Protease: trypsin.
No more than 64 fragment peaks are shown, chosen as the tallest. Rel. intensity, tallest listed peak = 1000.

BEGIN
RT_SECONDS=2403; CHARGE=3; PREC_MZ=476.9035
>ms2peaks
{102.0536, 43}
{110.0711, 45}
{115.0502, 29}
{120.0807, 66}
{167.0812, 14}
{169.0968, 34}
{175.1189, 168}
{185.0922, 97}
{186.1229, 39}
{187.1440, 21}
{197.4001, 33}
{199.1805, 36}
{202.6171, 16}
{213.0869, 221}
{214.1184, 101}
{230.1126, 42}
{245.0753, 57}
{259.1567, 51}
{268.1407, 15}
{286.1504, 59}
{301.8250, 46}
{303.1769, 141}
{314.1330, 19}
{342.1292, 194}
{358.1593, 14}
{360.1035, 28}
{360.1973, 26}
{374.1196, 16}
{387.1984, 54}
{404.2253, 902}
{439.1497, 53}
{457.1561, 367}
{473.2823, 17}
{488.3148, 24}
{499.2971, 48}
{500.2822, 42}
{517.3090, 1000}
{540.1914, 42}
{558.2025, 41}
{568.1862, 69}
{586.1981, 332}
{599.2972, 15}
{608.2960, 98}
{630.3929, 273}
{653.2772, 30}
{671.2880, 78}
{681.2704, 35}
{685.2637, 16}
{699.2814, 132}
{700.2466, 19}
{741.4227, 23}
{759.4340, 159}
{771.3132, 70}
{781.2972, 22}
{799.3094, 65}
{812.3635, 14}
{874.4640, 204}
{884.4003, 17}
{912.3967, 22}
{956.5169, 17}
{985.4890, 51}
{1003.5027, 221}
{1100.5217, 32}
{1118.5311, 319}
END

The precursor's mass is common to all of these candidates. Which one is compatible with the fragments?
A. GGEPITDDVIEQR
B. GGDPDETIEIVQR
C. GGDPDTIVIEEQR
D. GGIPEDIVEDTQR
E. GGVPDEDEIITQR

Option E. Matched b and y ions stand at 4 for A, 3 for B, 3 for C, 5 for D and 16 for E.

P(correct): 0.99
Peaks accounted for: y4 = 517.3090, y3 = 404.2253, int(PDED) = 457.1561, int(PDEDE) = 586.1981, y9 = 1118.5311, y5 = 630.3929, int(PD) = 213.0869, y8 = 1003.5027, y7 = 874.4640, int(PDE) = 342.1292, y1 = 175.1189, y6 = 759.4340, y2 = 303.1769, int(PDEDEI) = 699.2814, b3 = 214.1184, y10^2 = 608.2960, int(PD-28) = 185.0922, a8 = 771.3132, b8 = 799.3094, y2-17 = 286.1504, int(DE) = 245.0753, y3-17 = 387.1984, y4^2 = 259.1567, y8-18 = 985.4890, y4-18 = 499.2971, imm(E) = 102.0536, y4-17 = 500.2822, int(TQ) = 230.1126, a3 = 186.1229, y9-18 = 1100.5217, b2 = 115.0502, int(DED) = 360.1035, y6-18 = 741.4227, b8-18 = 781.2972, b9 = 912.3967, a9 = 884.4003, y3^2 = 202.6171, int(EDE) = 374.1196, int(DEI) = 358.1593